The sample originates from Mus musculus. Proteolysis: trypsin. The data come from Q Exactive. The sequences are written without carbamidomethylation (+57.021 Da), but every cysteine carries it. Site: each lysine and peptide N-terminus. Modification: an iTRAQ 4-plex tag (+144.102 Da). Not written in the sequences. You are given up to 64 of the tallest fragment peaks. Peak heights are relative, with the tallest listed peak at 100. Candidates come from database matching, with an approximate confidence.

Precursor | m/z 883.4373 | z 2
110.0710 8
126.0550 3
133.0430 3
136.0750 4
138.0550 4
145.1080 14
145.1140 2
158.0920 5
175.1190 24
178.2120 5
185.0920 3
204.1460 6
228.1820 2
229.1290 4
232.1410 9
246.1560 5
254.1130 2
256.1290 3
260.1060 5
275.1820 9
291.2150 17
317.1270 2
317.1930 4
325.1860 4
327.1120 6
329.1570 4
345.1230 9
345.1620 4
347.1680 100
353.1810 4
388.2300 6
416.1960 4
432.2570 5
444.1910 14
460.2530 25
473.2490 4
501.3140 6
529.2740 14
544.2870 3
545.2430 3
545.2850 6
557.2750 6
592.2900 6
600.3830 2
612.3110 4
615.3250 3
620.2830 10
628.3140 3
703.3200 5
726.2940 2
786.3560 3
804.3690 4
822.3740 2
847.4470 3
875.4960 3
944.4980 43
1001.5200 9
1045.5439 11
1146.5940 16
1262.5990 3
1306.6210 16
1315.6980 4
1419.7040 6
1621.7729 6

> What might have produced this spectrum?
SDICTTPSCVIAAAR
Posterior probability: 99%
Other contenders: n/a

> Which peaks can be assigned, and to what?
imm C(cam) 133.0430 | whole tag 145.1080 | y1-NH3 158.0920 | y1 175.1190 | int PS 185.0920 | a1 204.1460 | y2-NH3 229.1290 | b1 232.1410 | y2 246.1560 | int CV 260.1060 | y3 317.1930 | int PSC-H2O 327.1120 | b2-H2O 329.1570 | int PSC 345.1230 | b2 347.1680 | y4 388.2300 | a3 432.2570 | int PSCV 444.1910 | b3 460.2530 | y5 501.3140 | int PSCVI 557.2750 | a4 592.2900 | y6 600.3830 | b4 620.2830 | int PSCVIA 628.3140 | b5-H2O 703.3200 | b6-H2O 804.3690 | b6 822.3740 | y8 847.4470 | y9 944.4980 | y10 1045.5439 | y11 1146.5940 | y12 1306.6210 | y13 1419.7040

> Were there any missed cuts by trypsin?
Zero.